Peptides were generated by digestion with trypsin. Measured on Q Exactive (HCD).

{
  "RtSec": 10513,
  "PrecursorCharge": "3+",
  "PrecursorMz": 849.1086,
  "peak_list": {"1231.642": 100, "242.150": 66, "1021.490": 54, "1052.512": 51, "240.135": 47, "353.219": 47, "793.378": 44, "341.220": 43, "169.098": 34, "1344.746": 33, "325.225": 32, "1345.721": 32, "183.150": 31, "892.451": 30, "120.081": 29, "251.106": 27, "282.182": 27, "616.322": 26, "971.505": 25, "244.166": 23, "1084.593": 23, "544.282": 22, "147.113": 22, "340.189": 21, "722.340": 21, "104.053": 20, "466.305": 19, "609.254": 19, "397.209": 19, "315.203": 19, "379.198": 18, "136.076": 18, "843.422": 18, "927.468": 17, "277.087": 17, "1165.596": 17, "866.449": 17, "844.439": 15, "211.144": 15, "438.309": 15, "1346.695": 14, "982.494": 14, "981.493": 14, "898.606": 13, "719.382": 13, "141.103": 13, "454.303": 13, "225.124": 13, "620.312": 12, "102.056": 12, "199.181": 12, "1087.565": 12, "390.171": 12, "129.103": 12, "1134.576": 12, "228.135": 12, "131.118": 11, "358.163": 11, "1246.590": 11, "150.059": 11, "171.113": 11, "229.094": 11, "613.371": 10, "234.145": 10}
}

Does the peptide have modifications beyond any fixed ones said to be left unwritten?
No, none to report.

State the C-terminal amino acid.
Lysine [K].

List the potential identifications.
IQVISQTSTELNPIEVAIDEMSK
Certainty: 99%

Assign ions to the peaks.
Imm-E = 102.056, Imm-M = 104.053, y1-H2O = 129.103, y1 = 147.113, b2-NH3 = 225.124, y2 = 234.145, b2 = 242.150, internal PIE = 340.189, b3 = 341.220, internal IDE = 358.163, b4 = 454.303, y5 = 609.254, y11++ = 616.322, y6 = 722.340, y7 = 793.378, y8 = 892.451, y9 = 1021.490, b10 = 1087.565, y10 = 1134.576
Likely also present: ILQSSSEVGYDAMLGEFVNMVEK/3 at m/z 849.41, with y5 = 620.312, y6 = 719.382, b8 = 844.439, y7 = 866.449, y9 = 1052.512, y10 = 1165.596